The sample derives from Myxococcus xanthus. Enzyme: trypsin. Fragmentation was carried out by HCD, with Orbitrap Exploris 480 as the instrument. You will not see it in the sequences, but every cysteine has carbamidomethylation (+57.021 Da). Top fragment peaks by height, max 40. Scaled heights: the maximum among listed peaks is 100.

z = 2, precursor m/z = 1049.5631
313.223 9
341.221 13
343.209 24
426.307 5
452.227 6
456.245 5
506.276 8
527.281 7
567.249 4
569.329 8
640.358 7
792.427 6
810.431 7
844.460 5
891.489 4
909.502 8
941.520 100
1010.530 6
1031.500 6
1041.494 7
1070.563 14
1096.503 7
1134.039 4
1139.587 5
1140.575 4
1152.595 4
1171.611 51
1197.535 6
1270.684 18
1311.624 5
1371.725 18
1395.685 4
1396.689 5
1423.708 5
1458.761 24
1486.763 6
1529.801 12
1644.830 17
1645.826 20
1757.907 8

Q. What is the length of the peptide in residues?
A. Number of residues: 20.

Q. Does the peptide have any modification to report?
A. No, none to report.

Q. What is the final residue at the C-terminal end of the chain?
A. Arginine, written R.

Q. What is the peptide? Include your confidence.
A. LGAVLDASTVTEPPQLYPAR (99%)

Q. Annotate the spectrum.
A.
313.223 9 a4
341.221 13 b4
343.209 24 y3
426.307 5 ?
452.227 6 ?
456.245 5 ?
506.276 8 y4
527.281 7 ?
567.249 4 ?
569.329 8 b6
640.358 7 ?
792.427 6 ?
810.431 7 b9-H2O
844.460 5 y7
891.489 4 ?
909.502 8 b10-H2O
941.520 100 y8
1010.530 6 ?
1031.500 6 ?
1041.494 7 ?
1070.563 14 y9
1096.503 7 ?
1134.039 4 ?
1139.587 5 b12-H2O
1140.575 4 ?
1152.595 4 ?
1171.611 51 y10
1197.535 6 ?
1270.684 18 y11
1311.624 5 ?
1371.725 18 y12
1395.685 4 ?
1396.689 5 ?
1423.708 5 ?
1458.761 24 y13
1486.763 6 ?
1529.801 12 y14
1644.830 17 y15
1645.826 20 y15 13C
1757.907 8 y16

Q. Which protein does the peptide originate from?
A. SIMPL domain-containing protein (BHS09_36135, A0AAE6KVX4), residues 195 to 214; number of other genes with the same peptide: 1.

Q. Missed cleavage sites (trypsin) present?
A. No missed cleavages.